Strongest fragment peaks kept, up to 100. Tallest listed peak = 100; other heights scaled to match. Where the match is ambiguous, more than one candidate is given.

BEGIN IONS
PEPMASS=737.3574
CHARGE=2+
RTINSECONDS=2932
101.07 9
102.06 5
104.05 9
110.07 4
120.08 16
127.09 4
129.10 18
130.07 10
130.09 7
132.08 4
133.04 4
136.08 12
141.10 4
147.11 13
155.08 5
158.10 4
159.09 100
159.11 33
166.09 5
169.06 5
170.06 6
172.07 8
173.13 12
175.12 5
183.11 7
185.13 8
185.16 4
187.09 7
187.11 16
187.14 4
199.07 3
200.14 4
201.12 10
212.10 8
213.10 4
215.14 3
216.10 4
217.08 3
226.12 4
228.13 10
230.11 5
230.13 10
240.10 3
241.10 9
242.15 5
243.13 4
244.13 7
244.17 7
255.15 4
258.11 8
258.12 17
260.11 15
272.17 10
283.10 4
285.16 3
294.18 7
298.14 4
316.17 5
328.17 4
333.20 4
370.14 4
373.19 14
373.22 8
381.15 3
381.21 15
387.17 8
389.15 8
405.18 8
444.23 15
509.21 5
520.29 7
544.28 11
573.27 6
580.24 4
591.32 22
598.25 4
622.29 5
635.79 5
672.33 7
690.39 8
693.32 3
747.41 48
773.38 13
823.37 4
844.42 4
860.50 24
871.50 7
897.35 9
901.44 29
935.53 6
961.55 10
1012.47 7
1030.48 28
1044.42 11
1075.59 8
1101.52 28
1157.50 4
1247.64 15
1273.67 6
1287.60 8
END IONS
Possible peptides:
#1 SVWAEGATQYSFK, probability 0.99
Elemental formula: C68H96N16O21
Calculated mass: 1472.6936 Da
Explained intensity: 50%
Cleavages seen: 11 of 12
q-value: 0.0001
Source protein: Uncharacterized protein LOC116292207 (LOC116292207, A0A6P8HHL5)
Neutral mass: 1472.700 Da
Termini: one end was not made by the enzyme
Residues the ladder does not order: S1-V2
What each peak is:
m/z 147.11: y1+
m/z 294.18: y2+
m/z 381.21: y3+
m/z 544.28: y4+
m/z 672.33: y5+
m/z 773.38: y6+
m/z 844.42: y7+
m/z 901.44: y8+
m/z 1030.48: y9+
m/z 1101.52: y10+
m/z 1287.60: y11+
m/z 187.11: b2+
m/z 373.19: b3+
m/z 444.23: b4+
m/z 573.27: b5+
m/z 129.10: y1-H2O+
m/z 130.09: y1-NH3+
m/z 1012.47: y9-H2O+
m/z 635.79: y11-NH3++
m/z 159.11: a2+
m/z 212.10: internal TQ-H2O
m/z 230.11: internal TQ
m/z 230.13: internal WA-CO
m/z 240.10: internal AEG-H2O
m/z 258.11: internal AEG
m/z 258.12: internal WA
m/z 387.17: internal WAE
m/z 101.07: imm. Q
m/z 102.06: imm. E
m/z 120.08: imm. F
m/z 136.08: imm. Y
m/z 159.09: imm. W

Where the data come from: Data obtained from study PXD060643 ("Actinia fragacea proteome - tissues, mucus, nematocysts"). The sample was sourced from Actinia fragacea. Sample details: extract: SDT buffer protein extract, trypsin digest. Digested with trypsin. The fragmentation method was HCD, and the measurements were made on Q Exactive HF.